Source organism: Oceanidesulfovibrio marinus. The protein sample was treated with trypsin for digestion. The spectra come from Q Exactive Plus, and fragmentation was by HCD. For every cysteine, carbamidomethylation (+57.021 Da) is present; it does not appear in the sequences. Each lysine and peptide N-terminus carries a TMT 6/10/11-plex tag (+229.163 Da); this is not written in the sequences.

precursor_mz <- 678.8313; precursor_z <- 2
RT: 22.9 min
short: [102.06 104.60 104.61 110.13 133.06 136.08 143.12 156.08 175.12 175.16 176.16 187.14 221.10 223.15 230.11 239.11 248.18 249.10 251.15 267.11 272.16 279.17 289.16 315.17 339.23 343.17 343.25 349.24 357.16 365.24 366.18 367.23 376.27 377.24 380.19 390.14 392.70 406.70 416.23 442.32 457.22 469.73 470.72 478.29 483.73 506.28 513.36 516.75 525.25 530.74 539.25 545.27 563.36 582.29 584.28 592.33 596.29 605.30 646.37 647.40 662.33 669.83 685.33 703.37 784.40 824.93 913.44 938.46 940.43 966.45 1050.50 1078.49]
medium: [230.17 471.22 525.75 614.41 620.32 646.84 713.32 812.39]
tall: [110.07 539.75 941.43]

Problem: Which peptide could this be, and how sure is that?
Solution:
- HCGEVEHIF, near certain

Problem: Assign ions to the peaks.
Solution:
y2: 279.17
y3: 416.23
y4: 545.27
b1: 367.23
b3: 584.28
b4: 713.32
b4++: 357.16
b5: 812.39
b5++: 406.70
b6: 941.43
b6++: 471.22
b7: 1078.49
b7++: 539.75
b8++: 596.29
b7-H2O++: 530.74
a1: 339.23
a4: 685.33
a5: 784.40
a6: 913.44
a7: 1050.50
precursor-H2O++: 669.83
int HI-CO: 223.15
int EH-CO: 239.11
int EH-H2O: 249.10
int HI: 251.15
int EH: 267.11
int VEH: 366.18
int EHI: 380.19
immonium E: 102.06
immonium H: 110.07
cleaved tag: 230.17

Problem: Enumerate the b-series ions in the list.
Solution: b1, b3, b4, b5, b6, b7 and b8.

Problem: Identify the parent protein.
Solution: Iron-sulfur cluster carrier protein (DQK91_17290, A0A6P1ZEL3), residues 217 to 225.

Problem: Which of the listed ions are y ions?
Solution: y2, y3 and y4.